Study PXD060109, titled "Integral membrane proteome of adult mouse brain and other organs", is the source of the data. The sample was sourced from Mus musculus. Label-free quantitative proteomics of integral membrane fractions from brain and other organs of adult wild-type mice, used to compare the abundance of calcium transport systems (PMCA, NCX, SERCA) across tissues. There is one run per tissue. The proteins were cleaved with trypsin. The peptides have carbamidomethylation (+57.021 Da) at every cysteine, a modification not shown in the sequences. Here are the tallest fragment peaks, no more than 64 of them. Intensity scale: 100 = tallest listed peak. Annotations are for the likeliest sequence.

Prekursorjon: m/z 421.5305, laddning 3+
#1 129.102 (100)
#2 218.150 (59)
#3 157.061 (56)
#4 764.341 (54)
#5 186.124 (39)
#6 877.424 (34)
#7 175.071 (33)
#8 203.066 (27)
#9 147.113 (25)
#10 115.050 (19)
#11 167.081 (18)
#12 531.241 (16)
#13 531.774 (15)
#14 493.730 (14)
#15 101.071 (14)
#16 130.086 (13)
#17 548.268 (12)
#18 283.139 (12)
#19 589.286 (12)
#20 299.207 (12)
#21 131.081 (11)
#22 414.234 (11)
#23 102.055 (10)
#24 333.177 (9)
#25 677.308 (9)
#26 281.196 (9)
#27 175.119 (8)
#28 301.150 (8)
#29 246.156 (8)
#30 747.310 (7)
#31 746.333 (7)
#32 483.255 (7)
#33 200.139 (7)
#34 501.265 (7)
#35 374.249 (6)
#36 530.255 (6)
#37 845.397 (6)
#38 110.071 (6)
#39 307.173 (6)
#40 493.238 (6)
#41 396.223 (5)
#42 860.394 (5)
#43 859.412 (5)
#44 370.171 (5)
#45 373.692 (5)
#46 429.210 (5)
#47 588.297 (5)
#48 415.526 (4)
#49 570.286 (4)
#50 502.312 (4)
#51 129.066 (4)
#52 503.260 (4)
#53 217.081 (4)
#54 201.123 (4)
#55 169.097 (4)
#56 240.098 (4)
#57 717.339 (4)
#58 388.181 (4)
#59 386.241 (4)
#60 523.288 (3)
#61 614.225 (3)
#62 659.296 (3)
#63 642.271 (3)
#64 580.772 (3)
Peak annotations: 493.730 = y8-NH3++ | 101.071 = a1 | 102.055 = immonium E | 175.119 = y1 | 246.156 = y2 | 374.249 = y3 | 307.173 = y5-H2O++ | 493.238 = y8-H2O++ | 373.692 = y6++ | 429.210 = y7-H2O++ | 415.526 = prec-H2O+++ | 502.312 = y4 | 614.225 = b5-H2O
Leading candidate: QMQEDEQKAR, probable
Molecular formula: C49H83N17O20S
Calculated monoisotopic mass: 1261.5721 Da
Share of listed intensity explained: 11%
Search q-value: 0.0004
Organism: Mus musculus
Observed mass: 1261.570 Da
Order taken from the database: Q1-E4, D5-E6
Likely interfering peptide: SDGKISEQSDAK (3+, m/z 422.20): 147.113 = y1 | 203.066 = b2 | 218.150 = y2 | 333.177 = y3 | 388.181 = b4 | 501.265 = b5 | 548.268 = y5 | 588.297 = b6 | 677.308 = y6 | 717.339 = b7 | 764.341 = y7 | 845.397 = b8 | 877.424 = y8